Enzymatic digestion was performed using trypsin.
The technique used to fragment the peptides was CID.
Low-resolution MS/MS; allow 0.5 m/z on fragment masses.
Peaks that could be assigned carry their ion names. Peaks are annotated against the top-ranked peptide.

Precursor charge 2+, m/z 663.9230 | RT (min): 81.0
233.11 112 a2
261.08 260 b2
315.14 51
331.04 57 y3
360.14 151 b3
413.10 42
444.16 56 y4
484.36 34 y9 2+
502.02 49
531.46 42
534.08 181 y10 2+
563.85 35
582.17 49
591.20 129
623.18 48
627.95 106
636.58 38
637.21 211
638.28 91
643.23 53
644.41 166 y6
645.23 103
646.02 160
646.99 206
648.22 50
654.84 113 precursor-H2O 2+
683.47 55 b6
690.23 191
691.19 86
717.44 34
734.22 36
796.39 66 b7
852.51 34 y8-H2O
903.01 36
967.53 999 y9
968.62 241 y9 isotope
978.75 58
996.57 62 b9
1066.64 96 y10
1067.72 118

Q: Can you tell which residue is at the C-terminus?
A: K, lysine.

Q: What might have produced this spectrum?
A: IFVPLILSLPSK, 0.99

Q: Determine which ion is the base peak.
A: The peak at m/z 967.53 comes from y9, that is, the last 9 residues (PLILSLPSK), charge 1+.

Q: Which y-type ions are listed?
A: y3, y4, y6, y9 and y10.

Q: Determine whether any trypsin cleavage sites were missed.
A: None.